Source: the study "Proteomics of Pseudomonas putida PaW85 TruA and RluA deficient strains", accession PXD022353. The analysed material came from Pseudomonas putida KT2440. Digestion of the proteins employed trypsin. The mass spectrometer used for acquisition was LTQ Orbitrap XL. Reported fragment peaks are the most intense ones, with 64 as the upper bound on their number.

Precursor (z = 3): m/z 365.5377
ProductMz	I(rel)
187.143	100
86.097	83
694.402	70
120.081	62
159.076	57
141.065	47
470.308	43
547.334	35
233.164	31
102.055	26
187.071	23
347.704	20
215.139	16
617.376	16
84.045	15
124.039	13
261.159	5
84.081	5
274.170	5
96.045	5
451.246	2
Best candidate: GETLFFRPK (confidence 0.90)
Elemental formula: C52H79N13O13; Theoretical neutral mass: 1093.5920 Da; Bond coverage: 3 of 8; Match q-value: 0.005; Protein: Sulfate/thiosulfate import ATP-binding protein CysA (cysA, Q88CL2); Location: 313-321; Measured neutral mass: 1093.591 Da; Order taken from the database: G1-E2, T3-L4, F6-K9
Fragment matches:
84.045	Imm-E-H2O
84.081	Imm-K-NH3
86.097	Imm-L/I
102.055	Imm-E
120.081	Imm-F
159.076	a2
187.071	b2
187.143	internal-TL-CO
215.139	internal-TL
233.164	internal-LF-CO
261.159	internal-LF
274.170	y4 2+
347.704	y5 2+
451.246	internal-FFR
547.334	y4
694.402	y5